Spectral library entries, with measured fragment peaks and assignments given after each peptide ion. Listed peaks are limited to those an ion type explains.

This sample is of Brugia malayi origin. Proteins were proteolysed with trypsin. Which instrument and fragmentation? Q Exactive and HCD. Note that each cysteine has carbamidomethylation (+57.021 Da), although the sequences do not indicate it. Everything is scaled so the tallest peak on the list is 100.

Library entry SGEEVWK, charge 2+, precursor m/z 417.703
<pre>
* 102.055 [87] [immonium E]
* 117.065 [80] [a2+]
* 129.102 [43] [y1-H2O+]
* 130.086 [44] [y1-NH3+]
* 145.060 [90] [b2+]
* 147.112 [79] [y1+]
* 159.091 [97] [immonium W]
* 274.101 [18] [b3+]
* 316.111 [14] [internal GEE]
* 316.164 [19] [y2-NH3+]
* 333.190 [100] [y2+]
* 408.695 [12] [parent-H2O++]
* 432.257 [20] [y3+]
* 561.299 [39] [y4+]
* 690.340 [56] [y5+]
* 747.364 [56] [y6+]
</pre>
Match probability: 0.99

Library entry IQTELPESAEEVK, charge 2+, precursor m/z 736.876
<pre>
* 101.071 [9] [immonium Q]
* 102.055 [15] [immonium E]
* 129.102 [14] [y1-H2O+]
* 130.086 [16] [y1-NH3+]
* 131.081 [6] [internal SA-CO]
* 147.112 [18] [y1+]
* 159.076 [10] [internal SA]
* 199.107 [17] [internal PE-CO]
* 201.086 [10] [internal AE]
* 203.102 [12] [internal TE-CO]
* 212.102 [9] [internal QT-H2O]
* 213.086 [12] [internal TE-H2O]
* 225.123 [28] [b2-NH3+]
* 227.102 [30] [internal PE]
* 230.113 [8] [internal QT]
* 231.097 [23] [internal TE]
* 241.081 [5] [internal EE-H2O]
* 242.149 [62] [b2+]
* 246.180 [11] [y2+]
* 259.092 [11] [internal EE]
* 288.118 [8] [internal ESA]
* 296.123 [17] [internal PES-H2O]
* 314.134 [21] [internal PES]
* 325.186 [8] [b3-H2O+]
* 326.170 [7] [b3-NH3+]
* 343.197 [12] [b3+]
* 344.181 [11] [internal TEL]
* 357.212 [9] [y3-H2O+]
* 385.171 [5] [internal PESA]
* 417.161 [6] [internal ESAE]
* 454.229 [12] [b4-H2O+]
* 472.238 [14] [b4+]
* 504.266 [6] [y4+]
* 514.215 [10] [internal PESAE]
* 567.312 [8] [b5-H2O+]
* 585.323 [8] [b5+]
* 643.255 [14] [internal PESAEE]
* 662.332 [12] [y6+]
* 727.868 [18] [parent-H2O++]
* 791.378 [5] [y7+]
* 888.428 [100] [y8+]
* 1001.514 [20] [y9+]
* 1130.557 [12] [y10+]
* 1231.601 [57] [y11+]
</pre>
Match probability: 0.99

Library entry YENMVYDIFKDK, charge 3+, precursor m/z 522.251
<pre>
* 102.055 [3] [immonium E]
* 104.053 [5] [immonium M]
* 120.081 [12] [immonium F]
* 129.102 [34] [y1-H2O+]
* 130.086 [7] [y1-NH3+]
* 136.075 [100] [immonium Y]
* 147.112 [9] [y1+]
* 187.107 [4] [y3-NH3++]
* 244.128 [13] [y2-H2O+]
* 262.139 [8] [y2+]
* 265.117 [17] [a2+]
* 293.112 [11] [b2+]
* 345.158 [3] [internal NMV]
* 378.164 [3] [internal VYD]
* 390.234 [5] [y3+]
* 391.196 [3] [internal FKD]
* 407.154 [8] [b3+]
* 537.300 [7] [y4+]
* 636.815 [4] [y10++]
* 650.385 [4] [y5+]
* 765.411 [4] [y6+]
* 928.474 [9] [y7+]
* 1027.543 [4] [y8+]
</pre>
Match probability: 0.99